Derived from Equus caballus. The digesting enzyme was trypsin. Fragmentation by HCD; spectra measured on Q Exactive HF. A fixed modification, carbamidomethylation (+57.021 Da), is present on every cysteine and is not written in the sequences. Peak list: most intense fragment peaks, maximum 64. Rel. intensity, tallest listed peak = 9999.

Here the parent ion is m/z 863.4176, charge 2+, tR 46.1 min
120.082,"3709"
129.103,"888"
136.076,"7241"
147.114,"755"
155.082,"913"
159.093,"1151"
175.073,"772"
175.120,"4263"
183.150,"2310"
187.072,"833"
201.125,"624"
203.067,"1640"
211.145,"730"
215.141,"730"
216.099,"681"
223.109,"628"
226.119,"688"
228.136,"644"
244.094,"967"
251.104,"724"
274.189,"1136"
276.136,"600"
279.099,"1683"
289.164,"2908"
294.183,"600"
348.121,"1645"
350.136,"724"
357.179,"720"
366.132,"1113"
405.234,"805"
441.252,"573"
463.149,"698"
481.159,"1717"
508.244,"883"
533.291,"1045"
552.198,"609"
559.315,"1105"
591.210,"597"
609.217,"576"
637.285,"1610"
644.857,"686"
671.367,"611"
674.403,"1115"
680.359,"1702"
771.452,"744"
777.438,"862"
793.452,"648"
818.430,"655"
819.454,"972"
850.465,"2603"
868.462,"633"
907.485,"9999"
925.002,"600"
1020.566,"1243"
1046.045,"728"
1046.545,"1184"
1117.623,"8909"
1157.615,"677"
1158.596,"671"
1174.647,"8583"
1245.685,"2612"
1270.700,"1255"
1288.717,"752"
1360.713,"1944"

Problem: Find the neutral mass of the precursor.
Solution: 1724.821 Da; that is (m/z − 1.00728) times 2.

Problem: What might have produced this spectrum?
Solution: DSYDAGPIGGLFQMVR
Chance of being right: 90%

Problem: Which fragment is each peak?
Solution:
y_8: 907.485
y_10: 1117.623
y_11: 1174.647
Imm-Y: 136.076
y_1: 175.120
Imm-F: 120.082
y_12: 1245.685
y_7: 850.465
int(PI-CO): 183.150
y_13: 1360.713
b_4: 481.159
y_5: 680.359
int(YD): 279.099
b_3-H2O: 348.121
b_2: 203.067
y_9: 1020.566
y_2: 274.189
b_3: 366.132
y_10^2: 559.315
y_4: 533.291
int(DAG): 244.094
int(GP): 155.082
int(DA): 187.072
y_3: 405.234
a_2: 175.073
int(PI): 211.145
int(SY): 251.104
int(YDA): 350.136
b_4-H2O: 463.149
int(AGP): 226.119
y_11-NH3: 1157.615
int(IGG): 228.136
int(SY-CO): 223.109
b_5: 552.198
int(FQ): 276.136
b_6-H2O: 591.210
b_6: 609.217